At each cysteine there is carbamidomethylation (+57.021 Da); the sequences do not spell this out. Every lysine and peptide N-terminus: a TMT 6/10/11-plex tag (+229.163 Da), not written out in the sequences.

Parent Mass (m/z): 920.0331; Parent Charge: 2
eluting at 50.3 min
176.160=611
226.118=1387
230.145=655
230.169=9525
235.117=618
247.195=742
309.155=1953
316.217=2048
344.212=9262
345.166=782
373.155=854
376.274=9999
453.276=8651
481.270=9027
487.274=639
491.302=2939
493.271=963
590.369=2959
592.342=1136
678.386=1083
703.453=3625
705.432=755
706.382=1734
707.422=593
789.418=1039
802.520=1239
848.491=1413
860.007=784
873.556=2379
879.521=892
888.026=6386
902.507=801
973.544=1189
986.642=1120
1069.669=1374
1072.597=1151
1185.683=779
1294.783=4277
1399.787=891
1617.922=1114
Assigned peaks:
y1 376.274
y2 491.302
y3 590.369
y4 703.453
y5 802.520
y6 873.556
y7 986.642
b1 344.212
b2 481.270
b4 706.382
y10-CH4SO 1294.783
b5-CH4SO 789.418
b6-CH4SO 902.507
b7-CH4SO 973.544
b9-CH4SO 1185.683
b11-CH4SO 1399.787
a1 316.217
a2 453.276
a4 678.386
precursor-CH4SO++ 888.026
internal PQ 226.118
internal HP 235.117
internal PQM[+15.9949] 373.155
whole tag 230.169
Top candidate: NHPQM[+15.9949]IAVLVDK (prob. 99%)
Modifications: oxidation on M5
Elemental formula: C76[13C]8H141N19[15N]2O22S
Precursor error: +1.4 ppm
Cleavages seen: 10 of 11
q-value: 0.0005
Neutral mass: 1838.052 Da

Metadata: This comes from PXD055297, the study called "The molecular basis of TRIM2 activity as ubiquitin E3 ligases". Species listed for the study: Homo sapiens and Mus musculus. Recorded for this sample: method: TMT isobaric labelling, high pH reversed-phase fractionation, nanoLC-MS/MS DDA; fraction: fraction 3. The protease used was trypsin. Note that fragmentation was by HCD.